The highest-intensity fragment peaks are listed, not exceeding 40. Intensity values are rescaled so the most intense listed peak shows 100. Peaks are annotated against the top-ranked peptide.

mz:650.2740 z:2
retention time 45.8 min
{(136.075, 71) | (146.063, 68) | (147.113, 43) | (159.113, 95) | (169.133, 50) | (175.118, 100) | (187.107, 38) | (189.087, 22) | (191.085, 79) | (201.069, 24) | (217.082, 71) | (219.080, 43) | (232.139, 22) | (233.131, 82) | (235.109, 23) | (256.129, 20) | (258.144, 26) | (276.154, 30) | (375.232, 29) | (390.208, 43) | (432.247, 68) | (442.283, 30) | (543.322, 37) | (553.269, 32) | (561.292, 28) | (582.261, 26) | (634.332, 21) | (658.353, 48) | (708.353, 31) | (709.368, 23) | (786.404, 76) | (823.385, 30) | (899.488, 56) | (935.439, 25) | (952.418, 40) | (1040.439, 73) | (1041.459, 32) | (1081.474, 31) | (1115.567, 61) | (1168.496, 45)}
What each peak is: 147.113 y1 +K, 276.154 y2 +E, 432.247 y4 +GV, 561.292 y5 +E, 708.353 y6 +F, 823.385 y7 +D, 952.418 y8 +E, 1081.474 y9 +E, 1168.496 y10 +S, 219.080 b2 +MS, 258.144 y2-H2O, 201.069 b2-H2O, 191.085 a2
First choice: MSEEDFEGVEK
P(correct): 99%
Monoisotopic mass: 1298.5336 Da; Error: -0.2 ppm; Bond coverage: 9 of 10; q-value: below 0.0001; Source protein: Dihydroxy-acid dehydratase (ilvD, Q1LJJ9); Protein positions: 176-186; Organism: Cupriavidus metallidurans; Residues the ladder does not order: G8-V9

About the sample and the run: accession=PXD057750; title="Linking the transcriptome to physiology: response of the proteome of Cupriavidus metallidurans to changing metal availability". Species: Cupriavidus metallidurans CH34. Conditions of this sample: medium: Tris-buffered mineral salt medium with sodium gluconate. Proteins were proteolysed with trypsin. MS/MS on Orbitrap Exploris 480, fragmentation by HCD.